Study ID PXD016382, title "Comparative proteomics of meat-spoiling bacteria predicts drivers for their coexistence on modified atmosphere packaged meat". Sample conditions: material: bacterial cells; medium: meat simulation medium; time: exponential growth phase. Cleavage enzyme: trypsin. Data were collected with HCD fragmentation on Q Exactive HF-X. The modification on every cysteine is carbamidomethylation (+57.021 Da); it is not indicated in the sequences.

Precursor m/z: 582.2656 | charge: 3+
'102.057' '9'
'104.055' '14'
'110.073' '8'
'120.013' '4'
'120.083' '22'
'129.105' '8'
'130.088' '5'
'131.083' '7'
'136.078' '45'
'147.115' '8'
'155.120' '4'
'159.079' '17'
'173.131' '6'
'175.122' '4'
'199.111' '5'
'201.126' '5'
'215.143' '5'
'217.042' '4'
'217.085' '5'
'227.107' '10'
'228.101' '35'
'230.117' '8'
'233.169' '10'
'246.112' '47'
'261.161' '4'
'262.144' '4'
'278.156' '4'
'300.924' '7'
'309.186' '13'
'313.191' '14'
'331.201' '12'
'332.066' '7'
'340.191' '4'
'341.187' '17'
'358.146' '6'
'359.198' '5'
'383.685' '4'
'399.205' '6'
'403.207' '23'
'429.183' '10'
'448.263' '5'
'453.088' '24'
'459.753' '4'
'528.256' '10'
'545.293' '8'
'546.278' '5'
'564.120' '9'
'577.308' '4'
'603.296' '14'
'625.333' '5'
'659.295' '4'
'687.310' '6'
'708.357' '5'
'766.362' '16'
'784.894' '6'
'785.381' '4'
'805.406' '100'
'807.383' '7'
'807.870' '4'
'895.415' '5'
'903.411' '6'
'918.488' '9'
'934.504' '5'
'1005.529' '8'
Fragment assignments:
- 147.115: y1
- 262.144: y2
- 399.205: y3
- 546.278: y4
- 603.296: y5
- 766.362: y6
- 383.685: y6^2
- 895.415: y7
- 358.146: b3
- 687.310: b6
- 129.105: y1-H2O
- 130.088: y1-NH3
- 340.191: internal-PEL
- 102.057: Imm-E
- 104.055: Imm-M
- 110.073: Imm-H
- 120.083: Imm-F
- 136.078: Imm-Y
Sequence: MPELSEYEYGFHDK (secure)
PTMs: none
Calculated mass: 1743.7450 Da
Cleavages seen: 9 of 13
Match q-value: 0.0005
Source protein: Fe-S cluster assembly protein SufB (sufB, A0A1D2KL64)
Location: 5-18
Measured neutral mass: 1743.775 Da
Further peaks fit a co-eluting peptide: TGSLPMEAVMK/2 at m/z 582.30, with b2 159.079, b3 246.112, y2 278.156, b4 359.198, y4 448.263, y5 577.308, y7 805.406, y8 918.488, y9 1005.529